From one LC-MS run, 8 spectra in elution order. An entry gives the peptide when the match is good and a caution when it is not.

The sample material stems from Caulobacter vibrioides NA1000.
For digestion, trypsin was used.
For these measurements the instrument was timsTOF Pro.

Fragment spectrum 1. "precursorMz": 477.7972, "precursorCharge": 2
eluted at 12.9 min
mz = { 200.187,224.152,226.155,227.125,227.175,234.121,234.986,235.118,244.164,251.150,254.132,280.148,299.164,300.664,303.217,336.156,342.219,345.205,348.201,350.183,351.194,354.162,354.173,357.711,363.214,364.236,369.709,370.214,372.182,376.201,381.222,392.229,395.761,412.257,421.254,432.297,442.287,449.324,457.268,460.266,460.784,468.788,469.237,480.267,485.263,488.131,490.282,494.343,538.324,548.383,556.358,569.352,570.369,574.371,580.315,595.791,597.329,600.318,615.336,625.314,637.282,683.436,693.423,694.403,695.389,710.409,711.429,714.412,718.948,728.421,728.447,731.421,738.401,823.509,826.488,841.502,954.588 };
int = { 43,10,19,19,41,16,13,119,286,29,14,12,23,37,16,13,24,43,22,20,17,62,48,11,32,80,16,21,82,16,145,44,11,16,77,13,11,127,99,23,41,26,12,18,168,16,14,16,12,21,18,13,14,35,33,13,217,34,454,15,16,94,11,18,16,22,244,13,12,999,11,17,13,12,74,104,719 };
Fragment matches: 457.268 [y4] | 728.421 [y7] | 841.502 [y8] | 227.175 [b2] | 823.509 [b8] | 710.409 [y7-H2O] | 468.788 [parent-H2O²⁺] | 954.588 [parent]
Interpretation: IISLAPEVL
Confidence: low

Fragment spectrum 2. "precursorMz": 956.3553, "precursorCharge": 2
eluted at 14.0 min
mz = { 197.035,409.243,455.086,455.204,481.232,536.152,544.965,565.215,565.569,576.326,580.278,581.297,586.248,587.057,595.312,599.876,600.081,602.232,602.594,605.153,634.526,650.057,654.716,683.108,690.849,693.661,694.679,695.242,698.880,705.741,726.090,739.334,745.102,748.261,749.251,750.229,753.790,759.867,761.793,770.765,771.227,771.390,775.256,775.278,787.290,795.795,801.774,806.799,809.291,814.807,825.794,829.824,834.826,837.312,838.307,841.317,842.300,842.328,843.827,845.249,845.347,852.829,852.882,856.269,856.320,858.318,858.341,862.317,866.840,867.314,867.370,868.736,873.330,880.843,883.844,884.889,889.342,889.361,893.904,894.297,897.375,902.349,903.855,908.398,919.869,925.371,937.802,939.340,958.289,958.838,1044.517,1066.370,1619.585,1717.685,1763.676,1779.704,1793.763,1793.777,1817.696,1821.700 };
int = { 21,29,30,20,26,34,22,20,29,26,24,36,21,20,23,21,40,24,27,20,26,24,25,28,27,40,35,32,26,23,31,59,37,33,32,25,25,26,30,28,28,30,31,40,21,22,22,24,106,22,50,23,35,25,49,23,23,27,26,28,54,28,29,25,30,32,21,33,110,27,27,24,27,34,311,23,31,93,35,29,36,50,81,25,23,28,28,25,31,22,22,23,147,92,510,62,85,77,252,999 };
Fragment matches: no assignments
Interpretation: none found

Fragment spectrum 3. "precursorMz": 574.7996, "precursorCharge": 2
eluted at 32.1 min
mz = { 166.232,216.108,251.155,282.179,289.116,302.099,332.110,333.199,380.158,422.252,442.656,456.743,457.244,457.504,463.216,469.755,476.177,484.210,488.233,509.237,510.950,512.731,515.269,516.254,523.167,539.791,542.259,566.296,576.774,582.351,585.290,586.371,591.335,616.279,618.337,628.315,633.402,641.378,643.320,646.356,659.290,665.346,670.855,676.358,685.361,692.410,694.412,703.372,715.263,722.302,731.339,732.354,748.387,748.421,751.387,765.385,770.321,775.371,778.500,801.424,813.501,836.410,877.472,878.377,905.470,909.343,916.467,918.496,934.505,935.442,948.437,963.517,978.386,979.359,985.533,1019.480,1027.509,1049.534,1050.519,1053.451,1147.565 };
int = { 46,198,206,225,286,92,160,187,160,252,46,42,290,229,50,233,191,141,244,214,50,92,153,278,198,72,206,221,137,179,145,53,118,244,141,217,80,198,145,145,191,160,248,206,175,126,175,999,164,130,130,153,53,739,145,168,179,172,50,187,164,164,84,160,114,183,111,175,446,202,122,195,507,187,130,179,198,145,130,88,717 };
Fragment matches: no assignments
Interpretation: no reliable match

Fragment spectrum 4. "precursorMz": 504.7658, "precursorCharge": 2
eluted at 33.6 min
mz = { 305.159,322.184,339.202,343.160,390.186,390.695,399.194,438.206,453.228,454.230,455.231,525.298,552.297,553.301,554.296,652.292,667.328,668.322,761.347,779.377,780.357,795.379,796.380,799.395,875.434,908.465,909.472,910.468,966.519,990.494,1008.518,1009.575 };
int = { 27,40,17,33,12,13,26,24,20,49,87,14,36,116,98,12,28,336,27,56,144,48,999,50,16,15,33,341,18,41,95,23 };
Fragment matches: no assignments
Interpretation: unassigned

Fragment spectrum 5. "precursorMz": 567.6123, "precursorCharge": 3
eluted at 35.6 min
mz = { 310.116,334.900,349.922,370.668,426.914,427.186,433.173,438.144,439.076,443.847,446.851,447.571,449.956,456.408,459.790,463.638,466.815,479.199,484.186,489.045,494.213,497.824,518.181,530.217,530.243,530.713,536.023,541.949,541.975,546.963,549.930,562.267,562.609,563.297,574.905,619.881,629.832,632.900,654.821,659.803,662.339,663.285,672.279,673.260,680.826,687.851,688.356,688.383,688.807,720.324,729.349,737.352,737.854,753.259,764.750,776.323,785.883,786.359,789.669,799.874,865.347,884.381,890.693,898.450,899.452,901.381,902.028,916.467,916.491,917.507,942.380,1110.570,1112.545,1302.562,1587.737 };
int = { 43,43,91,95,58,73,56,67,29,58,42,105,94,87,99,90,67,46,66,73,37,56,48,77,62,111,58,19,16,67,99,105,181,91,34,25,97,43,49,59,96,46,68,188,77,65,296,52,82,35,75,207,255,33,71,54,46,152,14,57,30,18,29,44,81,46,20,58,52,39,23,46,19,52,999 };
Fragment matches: 688.356 [y6] | 916.467 [y8] | 1110.570 [y10] | 737.352 [y13²⁺] | 1587.737 [y14] | 898.450 [y8-H2O] | 899.452 [y8-NH3] | 427.186 [b4-NH3] | 310.116 [internal GHD] | 737.854 [y13²⁺ isotope]
Interpretation: INDTFGHDIGDEVLR
Confidence: low

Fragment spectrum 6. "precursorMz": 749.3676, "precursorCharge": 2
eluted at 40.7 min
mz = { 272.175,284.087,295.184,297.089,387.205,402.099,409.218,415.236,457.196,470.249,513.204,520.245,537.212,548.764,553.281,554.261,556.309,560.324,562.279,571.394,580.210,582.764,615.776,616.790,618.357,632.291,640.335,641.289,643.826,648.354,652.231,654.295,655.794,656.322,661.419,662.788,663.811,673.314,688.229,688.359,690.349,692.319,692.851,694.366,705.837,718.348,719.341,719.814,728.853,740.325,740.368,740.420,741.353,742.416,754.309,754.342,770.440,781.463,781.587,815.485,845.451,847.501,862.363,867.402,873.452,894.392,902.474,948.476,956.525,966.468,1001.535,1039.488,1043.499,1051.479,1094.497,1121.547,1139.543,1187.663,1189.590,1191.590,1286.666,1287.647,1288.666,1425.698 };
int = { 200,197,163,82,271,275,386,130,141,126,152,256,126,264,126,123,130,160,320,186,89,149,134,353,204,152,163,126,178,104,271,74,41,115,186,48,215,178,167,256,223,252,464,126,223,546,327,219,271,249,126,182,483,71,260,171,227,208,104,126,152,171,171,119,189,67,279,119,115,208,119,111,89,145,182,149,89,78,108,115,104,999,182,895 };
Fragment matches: no assignments
Interpretation: unidentified

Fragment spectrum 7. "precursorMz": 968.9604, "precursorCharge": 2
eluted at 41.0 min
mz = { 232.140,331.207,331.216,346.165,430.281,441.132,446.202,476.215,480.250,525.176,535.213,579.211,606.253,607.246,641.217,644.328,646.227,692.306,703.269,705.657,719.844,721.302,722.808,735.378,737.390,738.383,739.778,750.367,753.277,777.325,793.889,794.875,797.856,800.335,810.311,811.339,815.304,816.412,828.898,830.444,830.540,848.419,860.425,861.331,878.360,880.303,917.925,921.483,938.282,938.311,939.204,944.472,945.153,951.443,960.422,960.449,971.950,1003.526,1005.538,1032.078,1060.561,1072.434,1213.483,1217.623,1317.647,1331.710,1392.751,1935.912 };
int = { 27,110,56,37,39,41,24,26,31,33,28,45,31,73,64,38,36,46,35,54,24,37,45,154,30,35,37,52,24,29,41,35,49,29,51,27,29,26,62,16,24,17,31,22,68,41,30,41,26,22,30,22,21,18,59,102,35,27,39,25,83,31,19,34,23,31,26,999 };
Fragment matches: no assignments
Interpretation: unidentified

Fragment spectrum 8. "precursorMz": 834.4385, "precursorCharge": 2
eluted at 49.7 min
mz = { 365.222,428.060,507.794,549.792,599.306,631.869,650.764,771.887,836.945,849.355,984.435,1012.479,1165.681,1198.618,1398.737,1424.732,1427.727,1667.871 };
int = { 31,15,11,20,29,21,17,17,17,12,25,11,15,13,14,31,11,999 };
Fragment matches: no assignments
Interpretation: unknown